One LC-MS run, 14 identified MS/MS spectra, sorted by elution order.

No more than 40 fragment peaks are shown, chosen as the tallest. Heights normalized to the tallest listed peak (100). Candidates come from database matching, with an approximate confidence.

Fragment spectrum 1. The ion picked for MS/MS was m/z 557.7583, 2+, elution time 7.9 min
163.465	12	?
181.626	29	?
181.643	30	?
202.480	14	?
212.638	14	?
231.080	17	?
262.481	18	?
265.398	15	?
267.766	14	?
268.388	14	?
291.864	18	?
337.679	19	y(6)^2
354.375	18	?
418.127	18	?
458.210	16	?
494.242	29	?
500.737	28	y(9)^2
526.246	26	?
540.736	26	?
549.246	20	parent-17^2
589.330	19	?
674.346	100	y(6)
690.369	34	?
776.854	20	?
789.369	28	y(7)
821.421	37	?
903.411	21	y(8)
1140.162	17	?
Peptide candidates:
#1 NPNDPTATER [90%]

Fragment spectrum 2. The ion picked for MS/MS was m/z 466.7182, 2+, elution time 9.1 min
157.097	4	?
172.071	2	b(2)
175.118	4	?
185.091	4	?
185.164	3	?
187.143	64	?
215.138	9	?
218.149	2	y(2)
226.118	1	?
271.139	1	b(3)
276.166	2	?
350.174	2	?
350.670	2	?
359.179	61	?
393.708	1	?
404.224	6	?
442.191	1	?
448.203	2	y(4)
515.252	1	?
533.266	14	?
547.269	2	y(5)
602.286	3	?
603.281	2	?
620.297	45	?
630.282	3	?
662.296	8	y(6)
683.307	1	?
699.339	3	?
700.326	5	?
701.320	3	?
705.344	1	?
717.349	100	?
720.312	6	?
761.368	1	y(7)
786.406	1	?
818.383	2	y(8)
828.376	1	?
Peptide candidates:
#1 NGVDVDDAK [90%]

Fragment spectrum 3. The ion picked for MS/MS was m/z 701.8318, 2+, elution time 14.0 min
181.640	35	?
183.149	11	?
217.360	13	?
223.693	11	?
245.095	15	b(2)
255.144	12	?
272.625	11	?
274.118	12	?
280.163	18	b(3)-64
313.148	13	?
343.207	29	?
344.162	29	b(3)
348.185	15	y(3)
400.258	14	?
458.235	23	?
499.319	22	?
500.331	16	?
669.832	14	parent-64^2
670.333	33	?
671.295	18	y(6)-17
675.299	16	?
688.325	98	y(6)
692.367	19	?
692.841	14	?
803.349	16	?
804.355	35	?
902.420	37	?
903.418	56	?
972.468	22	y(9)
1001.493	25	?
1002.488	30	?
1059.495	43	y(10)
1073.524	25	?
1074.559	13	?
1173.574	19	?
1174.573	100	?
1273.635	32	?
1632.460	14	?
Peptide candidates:
#1 M(+15.99)PVSNGIPNESNK [90%]

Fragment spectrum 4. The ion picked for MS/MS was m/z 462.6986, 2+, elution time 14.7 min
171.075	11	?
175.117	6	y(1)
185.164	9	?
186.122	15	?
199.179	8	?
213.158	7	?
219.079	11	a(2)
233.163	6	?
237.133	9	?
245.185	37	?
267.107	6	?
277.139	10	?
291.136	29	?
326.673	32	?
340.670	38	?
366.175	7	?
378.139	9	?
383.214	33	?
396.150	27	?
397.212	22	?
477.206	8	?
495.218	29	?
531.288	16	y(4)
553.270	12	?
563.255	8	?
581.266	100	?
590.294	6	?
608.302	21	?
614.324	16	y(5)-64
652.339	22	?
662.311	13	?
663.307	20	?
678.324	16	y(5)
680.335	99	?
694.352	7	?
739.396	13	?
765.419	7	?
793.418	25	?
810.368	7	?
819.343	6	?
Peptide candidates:
#1 DMM(+15.99)NLER [90%]

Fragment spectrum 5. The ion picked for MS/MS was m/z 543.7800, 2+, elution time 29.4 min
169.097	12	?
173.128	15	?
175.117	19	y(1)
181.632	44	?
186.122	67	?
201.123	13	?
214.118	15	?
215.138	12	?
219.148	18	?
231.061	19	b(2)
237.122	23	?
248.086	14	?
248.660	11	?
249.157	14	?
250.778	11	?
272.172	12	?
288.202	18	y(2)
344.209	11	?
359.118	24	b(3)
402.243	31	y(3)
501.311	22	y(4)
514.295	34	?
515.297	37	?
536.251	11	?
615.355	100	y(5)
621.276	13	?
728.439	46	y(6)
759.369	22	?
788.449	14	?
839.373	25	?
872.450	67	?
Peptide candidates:
#1 DDQLNVNLR [99%]

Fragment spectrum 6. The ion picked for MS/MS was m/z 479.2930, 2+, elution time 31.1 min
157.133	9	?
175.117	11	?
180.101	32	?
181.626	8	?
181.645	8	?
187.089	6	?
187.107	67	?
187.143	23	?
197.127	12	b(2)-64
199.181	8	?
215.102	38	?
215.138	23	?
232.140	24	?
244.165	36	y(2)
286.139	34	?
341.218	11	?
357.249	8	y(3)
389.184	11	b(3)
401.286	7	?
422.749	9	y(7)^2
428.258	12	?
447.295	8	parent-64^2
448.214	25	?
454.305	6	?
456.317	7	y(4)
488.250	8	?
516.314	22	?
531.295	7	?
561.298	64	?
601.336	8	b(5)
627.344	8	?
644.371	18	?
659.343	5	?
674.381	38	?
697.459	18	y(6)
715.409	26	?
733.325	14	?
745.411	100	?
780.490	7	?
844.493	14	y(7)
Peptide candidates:
#1 IM(+15.99)QIVLPK [90%]

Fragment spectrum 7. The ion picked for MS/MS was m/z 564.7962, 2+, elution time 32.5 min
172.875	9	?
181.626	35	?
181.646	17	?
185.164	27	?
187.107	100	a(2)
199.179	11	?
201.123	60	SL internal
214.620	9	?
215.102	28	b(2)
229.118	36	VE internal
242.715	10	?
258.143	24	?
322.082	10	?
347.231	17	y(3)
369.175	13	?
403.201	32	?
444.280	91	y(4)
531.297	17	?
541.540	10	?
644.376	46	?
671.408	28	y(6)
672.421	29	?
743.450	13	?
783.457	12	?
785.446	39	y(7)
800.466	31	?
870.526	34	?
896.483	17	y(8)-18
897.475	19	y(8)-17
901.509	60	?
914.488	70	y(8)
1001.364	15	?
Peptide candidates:
#1 DVENNLPSLK [99%]

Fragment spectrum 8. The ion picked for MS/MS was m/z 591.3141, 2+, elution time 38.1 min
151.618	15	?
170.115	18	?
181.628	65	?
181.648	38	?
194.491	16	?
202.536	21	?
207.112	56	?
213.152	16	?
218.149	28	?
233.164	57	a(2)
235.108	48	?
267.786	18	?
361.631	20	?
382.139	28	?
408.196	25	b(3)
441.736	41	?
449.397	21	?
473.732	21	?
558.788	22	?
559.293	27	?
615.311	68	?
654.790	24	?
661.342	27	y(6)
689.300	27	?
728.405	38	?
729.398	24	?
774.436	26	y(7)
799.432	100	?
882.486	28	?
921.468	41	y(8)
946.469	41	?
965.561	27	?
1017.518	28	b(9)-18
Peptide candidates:
#1 FIM(+15.99)LGEIQSK [90%]

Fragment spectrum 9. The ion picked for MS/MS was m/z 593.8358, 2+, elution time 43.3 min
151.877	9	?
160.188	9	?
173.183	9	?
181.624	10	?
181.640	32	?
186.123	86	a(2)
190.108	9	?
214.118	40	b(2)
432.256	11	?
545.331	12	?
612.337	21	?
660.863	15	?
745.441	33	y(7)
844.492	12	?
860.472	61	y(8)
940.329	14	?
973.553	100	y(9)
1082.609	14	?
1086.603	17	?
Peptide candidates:
#1 NVLDSGIEVIK [90%]

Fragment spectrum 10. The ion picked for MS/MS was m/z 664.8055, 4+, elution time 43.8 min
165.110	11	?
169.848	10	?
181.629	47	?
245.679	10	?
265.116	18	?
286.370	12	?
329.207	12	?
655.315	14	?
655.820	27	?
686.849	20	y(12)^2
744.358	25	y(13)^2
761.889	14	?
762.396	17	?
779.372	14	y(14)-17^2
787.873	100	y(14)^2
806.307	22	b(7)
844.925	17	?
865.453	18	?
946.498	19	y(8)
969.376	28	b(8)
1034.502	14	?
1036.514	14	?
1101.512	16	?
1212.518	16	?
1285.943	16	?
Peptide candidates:
#1 GSTM(+15.99)HFEYISDSTTHALMNLQEK [90%]

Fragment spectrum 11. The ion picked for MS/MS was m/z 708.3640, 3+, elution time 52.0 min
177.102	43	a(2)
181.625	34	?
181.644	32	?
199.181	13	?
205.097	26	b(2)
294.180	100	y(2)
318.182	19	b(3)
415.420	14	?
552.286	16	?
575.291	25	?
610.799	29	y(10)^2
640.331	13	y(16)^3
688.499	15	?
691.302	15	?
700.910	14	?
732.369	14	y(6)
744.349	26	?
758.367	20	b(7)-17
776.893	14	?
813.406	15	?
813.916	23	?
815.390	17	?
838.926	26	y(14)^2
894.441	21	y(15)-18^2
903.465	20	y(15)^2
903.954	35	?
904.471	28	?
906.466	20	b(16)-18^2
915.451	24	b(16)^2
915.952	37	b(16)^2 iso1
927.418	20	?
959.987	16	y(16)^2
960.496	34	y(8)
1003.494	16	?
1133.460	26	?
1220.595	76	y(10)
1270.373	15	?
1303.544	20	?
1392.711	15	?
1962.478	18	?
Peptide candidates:
#1 GFLENTLKPYDLHSVDFK [90%]

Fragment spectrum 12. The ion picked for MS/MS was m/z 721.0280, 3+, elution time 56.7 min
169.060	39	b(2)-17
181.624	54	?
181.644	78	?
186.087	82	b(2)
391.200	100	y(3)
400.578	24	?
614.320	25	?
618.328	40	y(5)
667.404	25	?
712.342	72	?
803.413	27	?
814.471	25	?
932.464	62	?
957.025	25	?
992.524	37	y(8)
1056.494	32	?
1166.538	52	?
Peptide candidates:
#1 GQIDLYHNDINFLNLPM(+15.99)K [90%]

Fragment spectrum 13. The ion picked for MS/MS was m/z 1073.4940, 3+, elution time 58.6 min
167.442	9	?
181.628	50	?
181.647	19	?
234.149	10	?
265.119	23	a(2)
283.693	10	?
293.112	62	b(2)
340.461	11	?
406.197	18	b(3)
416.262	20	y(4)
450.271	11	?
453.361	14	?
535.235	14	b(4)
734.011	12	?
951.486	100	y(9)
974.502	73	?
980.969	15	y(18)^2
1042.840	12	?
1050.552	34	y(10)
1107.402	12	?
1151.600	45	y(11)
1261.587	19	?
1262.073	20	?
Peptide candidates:
#1 YEIEYTSDEKPYSM(+15.99)DSLTVGSYLDLAGR [90%]

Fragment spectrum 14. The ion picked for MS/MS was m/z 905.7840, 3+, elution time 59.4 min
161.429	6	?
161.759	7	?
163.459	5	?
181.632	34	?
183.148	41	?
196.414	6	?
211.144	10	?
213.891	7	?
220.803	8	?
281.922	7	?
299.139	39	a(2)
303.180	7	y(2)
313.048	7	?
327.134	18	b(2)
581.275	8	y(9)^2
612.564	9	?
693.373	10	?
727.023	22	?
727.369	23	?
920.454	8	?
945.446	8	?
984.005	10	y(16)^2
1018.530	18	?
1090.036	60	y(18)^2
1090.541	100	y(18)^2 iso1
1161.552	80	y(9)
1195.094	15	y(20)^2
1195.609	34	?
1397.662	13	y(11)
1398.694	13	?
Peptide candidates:
#1 YYPIPDITQNIHVPQDEFLEQR [90%]

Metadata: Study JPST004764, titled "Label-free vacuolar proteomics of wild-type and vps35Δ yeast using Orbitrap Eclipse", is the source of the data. Source organism: Saccharomyces cerevisiae. Recorded for this sample: strain: BY4741; material: isolated vacuoles; genotype: wild type; time: stationary phase. Digestion of the proteins employed trypsin. Fragmentation by HCD; spectra measured on Orbitrap Eclipse.